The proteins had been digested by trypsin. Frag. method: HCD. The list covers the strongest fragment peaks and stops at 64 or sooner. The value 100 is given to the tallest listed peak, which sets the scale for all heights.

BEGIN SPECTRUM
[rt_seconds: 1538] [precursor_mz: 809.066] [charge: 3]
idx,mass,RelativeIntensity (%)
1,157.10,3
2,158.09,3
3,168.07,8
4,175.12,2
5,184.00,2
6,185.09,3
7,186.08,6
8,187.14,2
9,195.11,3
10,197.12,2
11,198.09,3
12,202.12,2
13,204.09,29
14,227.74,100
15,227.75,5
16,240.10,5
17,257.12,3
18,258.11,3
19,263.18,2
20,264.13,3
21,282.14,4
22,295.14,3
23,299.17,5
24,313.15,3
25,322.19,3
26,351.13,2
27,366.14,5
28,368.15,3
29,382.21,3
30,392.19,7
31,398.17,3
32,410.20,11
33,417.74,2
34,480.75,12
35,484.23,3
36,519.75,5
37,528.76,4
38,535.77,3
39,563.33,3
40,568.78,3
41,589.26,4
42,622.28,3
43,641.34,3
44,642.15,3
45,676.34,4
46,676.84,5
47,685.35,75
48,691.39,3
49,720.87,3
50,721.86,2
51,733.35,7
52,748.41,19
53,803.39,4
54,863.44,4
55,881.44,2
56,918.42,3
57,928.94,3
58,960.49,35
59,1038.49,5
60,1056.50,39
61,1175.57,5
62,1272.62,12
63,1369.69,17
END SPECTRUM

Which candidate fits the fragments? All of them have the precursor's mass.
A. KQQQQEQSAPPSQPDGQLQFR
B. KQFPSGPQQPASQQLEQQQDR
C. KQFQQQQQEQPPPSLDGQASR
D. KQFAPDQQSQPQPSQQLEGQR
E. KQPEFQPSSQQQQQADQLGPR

Candidate A. Number of matched b and y ions: 17 for A, 1 for B, 1 for C, 1 for D and 1 for E.

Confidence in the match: confident
Fragment assignments:
y1 +R 175.12
y2 +F 322.19
y4 +LQ 563.33
y5 +Q 691.39
y6 +G 748.41
y7 +D 863.44
y8 +P 960.49
y8^2+ 480.75
y10 +SQ 1175.57
y11 +P 1272.62
y12 +P 1369.69
y12^2+ 685.35
y13^2+ +A 720.87
b5 641.34
b9 1056.50
b9^2+ 528.76
b13^2+ 733.35
y1-17 158.09
y9-18^2+ 535.77
y12-18^2+ 676.34
y12-17^2+ 676.84
b8-18^2+ 484.23
b9-18 1038.49
b9-18^2+ 519.75
b10-17^2+ 568.78
parent-17^3+ 803.39
PS-28 internal 157.10
PS internal 185.09
PP internal 195.11
QE-18 internal 240.10
QQ internal 257.12
QE internal 258.11
PPS-18 internal 264.13
PPS internal 282.14
PSQ-18 internal 295.14
GQL internal 299.17
PSQ internal 313.15
QPDG internal 398.17
PPSQ internal 410.20
PPSQPD internal 622.28